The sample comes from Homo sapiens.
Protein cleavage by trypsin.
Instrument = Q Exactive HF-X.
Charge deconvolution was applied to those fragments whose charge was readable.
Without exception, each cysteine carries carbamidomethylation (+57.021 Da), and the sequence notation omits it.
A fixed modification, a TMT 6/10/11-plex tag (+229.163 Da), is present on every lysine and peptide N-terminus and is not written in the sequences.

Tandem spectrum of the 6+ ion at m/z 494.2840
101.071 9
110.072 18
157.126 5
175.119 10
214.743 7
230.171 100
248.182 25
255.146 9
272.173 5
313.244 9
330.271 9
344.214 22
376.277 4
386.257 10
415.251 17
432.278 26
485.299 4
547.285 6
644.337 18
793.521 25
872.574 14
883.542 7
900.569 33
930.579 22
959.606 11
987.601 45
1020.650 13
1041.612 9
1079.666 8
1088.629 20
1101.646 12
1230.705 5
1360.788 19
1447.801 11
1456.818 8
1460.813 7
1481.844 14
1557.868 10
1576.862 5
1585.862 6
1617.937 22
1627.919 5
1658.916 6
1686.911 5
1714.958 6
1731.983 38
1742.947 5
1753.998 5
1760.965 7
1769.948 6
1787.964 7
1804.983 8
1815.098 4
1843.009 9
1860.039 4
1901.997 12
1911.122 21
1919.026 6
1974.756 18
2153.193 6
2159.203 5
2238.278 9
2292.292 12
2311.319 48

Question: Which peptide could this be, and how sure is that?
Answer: NAQKSNQNGKDSKPSSTPR
Confidence in the match: near certain

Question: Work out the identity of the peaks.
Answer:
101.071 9 Imm-Q
110.072 18 n/a
157.126 5 n/a
175.119 10 y1+
214.743 7 n/a
230.171 100 tag ion
248.182 25 n/a
255.146 9 y2-NH3+
272.173 5 y2+
313.244 9 n/a
330.271 9 n/a
344.214 22 b1+
376.277 4 n/a
386.257 10 n/a
415.251 17 b2+
432.278 26 n/a
485.299 4 b5-H2O++
547.285 6 y5+
644.337 18 y6+
793.521 25 n/a
872.574 14 a4+
883.542 7 b4-NH3+
900.569 33 b4+
930.579 22 n/a
959.606 11 a5+
987.601 45 b5+
1020.650 13 n/a
1041.612 9 n/a
1079.666 8 n/a
1088.629 20 y8+
1101.646 12 b6+
1230.705 5 n/a
1360.788 19 n/a
1447.801 11 n/a
1456.818 8 n/a
1460.813 7 n/a
1481.844 14 n/a
1557.868 10 n/a
1576.862 5 n/a
1585.862 6 n/a
1617.937 22 y11+
1627.919 5 n/a
1658.916 6 n/a
1686.911 5 n/a
1714.958 6 y12-NH3+
1731.983 38 y12+
1742.947 5 n/a
1753.998 5 n/a
1760.965 7 n/a
1769.948 6 n/a
1787.964 7 n/a
1804.983 8 n/a
1815.098 4 n/a
1843.009 9 y13-NH3+
1860.039 4 y13+
1901.997 12 n/a
1911.122 21 n/a
1919.026 6 n/a
1974.756 18 n/a
2153.193 6 n/a
2159.203 5 n/a
2238.278 9 n/a
2292.292 12 n/a
2311.319 48 n/a

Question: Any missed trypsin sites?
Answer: Cleavage was missed after K4 and K10, for a total of 2.